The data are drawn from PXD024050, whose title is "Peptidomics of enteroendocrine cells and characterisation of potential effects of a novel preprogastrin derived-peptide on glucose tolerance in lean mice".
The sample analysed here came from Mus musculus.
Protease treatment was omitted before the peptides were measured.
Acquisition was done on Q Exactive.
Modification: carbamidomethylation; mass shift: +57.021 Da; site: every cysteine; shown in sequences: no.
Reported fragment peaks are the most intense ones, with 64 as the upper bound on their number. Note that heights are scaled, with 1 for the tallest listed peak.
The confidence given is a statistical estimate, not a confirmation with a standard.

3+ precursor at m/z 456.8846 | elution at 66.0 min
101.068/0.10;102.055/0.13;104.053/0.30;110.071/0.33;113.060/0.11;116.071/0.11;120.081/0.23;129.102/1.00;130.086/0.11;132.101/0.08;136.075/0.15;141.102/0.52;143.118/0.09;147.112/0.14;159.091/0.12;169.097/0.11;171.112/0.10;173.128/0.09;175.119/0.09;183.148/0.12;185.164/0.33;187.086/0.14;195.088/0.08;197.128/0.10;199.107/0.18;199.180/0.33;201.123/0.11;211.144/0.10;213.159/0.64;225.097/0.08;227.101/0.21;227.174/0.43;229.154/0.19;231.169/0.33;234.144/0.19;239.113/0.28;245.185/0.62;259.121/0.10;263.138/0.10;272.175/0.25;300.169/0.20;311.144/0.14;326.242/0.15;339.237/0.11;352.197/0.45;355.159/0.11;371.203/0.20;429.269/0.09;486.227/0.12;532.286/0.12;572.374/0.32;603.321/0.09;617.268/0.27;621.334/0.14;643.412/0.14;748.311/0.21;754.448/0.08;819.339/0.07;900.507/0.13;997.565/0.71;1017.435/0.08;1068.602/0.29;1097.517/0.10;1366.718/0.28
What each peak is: y1 at 147.11, y2 at 234.14, y3 at 371.20, y4 at 486.23, y5 at 617.27, y6 at 748.31, y7 at 819.34, b2 at 239.11, b3 at 352.20, b6 at 621.33, y1-H2O at 129.10, y1-NH3 at 130.09, b5-H2O at 532.29, b6-H2O at 603.32, imm. M at 104.05, imm. H at 110.07
Ranking: {"THLPTAMMDHSK": "99%"}
PTMs: none | Elemental formula: C57H93N17O18S2 | Precursor mass error: -0.5 ppm | Matched intensity: 30% | Protein: Sulfotransferase 1B1 (Sult1b1, Q9QWG7) | Residues whose order the peaks leave open: T1-H2, P4-T5
Probably co-isolated: LWAPEQAPLKSK (3+, m/z 456.59): b2 at 300.17, y5 at 572.37, y6 at 643.41, y8 at 900.51, y9 at 997.57, y10 at 1068.60